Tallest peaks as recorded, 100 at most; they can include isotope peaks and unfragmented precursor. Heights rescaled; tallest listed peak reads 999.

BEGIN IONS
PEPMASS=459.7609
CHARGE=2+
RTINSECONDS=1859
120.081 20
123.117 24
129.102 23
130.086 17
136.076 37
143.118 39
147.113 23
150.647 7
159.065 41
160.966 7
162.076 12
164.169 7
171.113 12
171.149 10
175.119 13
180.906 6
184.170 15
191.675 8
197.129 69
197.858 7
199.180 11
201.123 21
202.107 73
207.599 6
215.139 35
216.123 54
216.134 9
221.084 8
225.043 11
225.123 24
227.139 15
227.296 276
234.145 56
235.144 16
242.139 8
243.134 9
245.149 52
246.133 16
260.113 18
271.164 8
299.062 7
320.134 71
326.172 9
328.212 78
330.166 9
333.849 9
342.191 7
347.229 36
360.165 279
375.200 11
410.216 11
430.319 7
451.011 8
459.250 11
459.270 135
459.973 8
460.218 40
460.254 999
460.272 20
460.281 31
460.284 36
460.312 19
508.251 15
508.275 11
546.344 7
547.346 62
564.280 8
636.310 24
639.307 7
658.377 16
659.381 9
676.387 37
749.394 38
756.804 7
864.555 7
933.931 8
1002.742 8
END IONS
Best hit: ELESIISK (prob. 99%)
Monoisotopic mass: 917.5070 Da; Share of listed intensity explained: 11%; Protein: ADP-ribosyl cyclase/cyclic ADP-ribose hydrolase 1 (CD38, P28907); Location: 261-268; Precursor neutral mass: 917.507 Da
Fragment ions:
147.113 → y1
234.145 → y2
347.229 → y3
547.346 → y5
676.387 → y6
243.134 → b2
129.102 → y1-H2O
130.086 → y1-NH3
216.134 → y2-H2O
658.377 → y6-H2O
225.123 → b2-H2O
215.139 → a2
659.381 → y6-H2O iso1

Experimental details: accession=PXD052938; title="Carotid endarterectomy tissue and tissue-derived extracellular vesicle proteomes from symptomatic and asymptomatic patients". In terms of species, the sample is from Homo sapiens. The peptides result from digestion with trypsin. MS instrument: Orbitrap Exploris 480 | fragmentation: HCD.